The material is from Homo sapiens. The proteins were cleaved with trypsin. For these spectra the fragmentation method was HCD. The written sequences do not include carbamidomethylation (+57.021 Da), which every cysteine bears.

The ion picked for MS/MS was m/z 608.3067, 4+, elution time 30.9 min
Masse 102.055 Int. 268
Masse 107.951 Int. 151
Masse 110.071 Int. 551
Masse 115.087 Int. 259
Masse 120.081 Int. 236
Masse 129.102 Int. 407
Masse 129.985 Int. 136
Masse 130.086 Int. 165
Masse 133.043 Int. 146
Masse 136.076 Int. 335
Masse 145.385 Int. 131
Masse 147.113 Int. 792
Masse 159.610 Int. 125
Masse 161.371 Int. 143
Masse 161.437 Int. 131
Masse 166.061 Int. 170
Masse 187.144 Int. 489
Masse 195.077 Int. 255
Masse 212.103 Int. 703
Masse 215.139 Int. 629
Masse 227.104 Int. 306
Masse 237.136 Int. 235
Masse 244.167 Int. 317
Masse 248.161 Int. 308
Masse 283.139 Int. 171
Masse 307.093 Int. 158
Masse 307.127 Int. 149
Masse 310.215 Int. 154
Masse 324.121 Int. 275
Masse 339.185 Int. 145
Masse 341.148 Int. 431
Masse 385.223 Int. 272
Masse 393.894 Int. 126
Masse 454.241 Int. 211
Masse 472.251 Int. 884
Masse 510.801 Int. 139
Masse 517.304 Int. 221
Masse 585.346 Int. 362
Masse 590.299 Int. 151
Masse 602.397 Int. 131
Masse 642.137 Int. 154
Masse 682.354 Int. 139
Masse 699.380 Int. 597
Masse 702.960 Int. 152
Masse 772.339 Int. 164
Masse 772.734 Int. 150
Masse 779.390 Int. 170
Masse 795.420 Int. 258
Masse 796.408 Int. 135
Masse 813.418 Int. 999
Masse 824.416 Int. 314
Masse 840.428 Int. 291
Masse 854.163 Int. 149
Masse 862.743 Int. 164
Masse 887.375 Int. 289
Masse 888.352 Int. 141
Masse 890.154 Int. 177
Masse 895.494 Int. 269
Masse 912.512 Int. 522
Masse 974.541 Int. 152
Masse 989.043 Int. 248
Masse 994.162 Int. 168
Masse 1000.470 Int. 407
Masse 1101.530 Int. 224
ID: NPEITTNRFYGPQVNNISHTK [0.99]
PTMs: none | Error: -4.6 ppm | Share of listed intensity explained: 59% | Bond coverage: 10 of 20 | Protein: Actin nucleation-promoting factor WASL (WASL, O00401) | Residues: 166-186 | Species: Homo sapiens | Measured neutral mass: 2429.198 Da | Order taken from the database: I4-V14
Peaks accounted for: 102.055 = immonium E, 110.071 = immonium H, 120.081 = immonium F, 129.102 = y1-H2O, 130.086 = y1-NH3, 136.076 = immonium Y, 147.113 = y1, 187.144 = int. IT-CO, 195.077 = b2-NH3, 212.103 = b2, 215.139 = int. IT, 227.104 = int. PE, 248.161 = y2, 283.139 = int. GPQ, 324.121 = b3-NH3, 341.148 = b3, 385.223 = y3, 454.241 = y4-H2O, 472.251 = y4, 585.346 = y5, 682.354 = y6-NH3, 699.380 = y6, 772.734 = y20+++, 795.420 = y7-H2O, 796.408 = y7-NH3, 813.418 = y7, 1101.530 = y19-NH3++